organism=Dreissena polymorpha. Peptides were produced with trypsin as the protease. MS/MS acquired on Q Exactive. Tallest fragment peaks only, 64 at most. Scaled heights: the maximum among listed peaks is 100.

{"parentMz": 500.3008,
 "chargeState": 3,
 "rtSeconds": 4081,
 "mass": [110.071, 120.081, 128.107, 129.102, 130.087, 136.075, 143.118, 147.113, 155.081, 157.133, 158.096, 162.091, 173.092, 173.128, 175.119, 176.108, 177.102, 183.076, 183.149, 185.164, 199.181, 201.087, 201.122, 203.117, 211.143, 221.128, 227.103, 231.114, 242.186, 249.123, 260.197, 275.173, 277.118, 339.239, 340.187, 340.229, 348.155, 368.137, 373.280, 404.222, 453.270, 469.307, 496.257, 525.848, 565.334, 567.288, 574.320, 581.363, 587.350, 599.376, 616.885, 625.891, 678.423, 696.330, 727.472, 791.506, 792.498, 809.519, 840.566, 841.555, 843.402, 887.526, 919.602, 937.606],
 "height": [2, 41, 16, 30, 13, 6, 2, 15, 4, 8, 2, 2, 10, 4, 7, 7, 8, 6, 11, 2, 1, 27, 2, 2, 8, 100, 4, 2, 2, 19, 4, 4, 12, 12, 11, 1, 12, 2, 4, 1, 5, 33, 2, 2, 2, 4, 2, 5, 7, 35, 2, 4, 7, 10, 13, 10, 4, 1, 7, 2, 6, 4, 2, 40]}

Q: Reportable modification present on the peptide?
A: No, nothing to report.

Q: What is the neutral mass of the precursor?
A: Result 1497.881 Da; calc: (m/z − 1.00728) × 3.

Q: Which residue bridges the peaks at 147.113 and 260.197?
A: Gap of 113.084 observed, consistent with residue mass 113.084 for leucine or isoleucine (L/I).

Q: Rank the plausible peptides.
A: TFEALPLKPELLK
Estimated confidence: 99%

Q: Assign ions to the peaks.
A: 147.113 [y(1)], 260.197 [y(2)], 373.280 [y(3)], 599.376 [y(5)], 727.472 [y(6)], 937.606 [y(8)], 469.307 [y(8)++], 525.848 [y(9)++], 625.891 [y(11)++], 249.123 [b(2)], 129.102 [y(1)-H2O], 130.087 [y(1)-NH3], 242.186 [y(2)-H2O], 581.363 [y(5)-H2O], 919.602 [y(8)-H2O], 616.885 [y(11)-H2O++], 231.114 [b(2)-H2O], 221.128 [a(2)], 173.092 [int EA-CO], 183.076 [int EA-H2O], 183.149 [int LP-CO], 201.087 [int EA], 211.143 [int LP], 227.103 [int PE], 277.118 [int FE], 339.239 [int PLK], 340.187 [int PEL], 348.155 [int FEA], 453.270 [int PELL], 565.334 [int PLKPE], 678.423 [int PLKPEL], 120.081 [immonium F]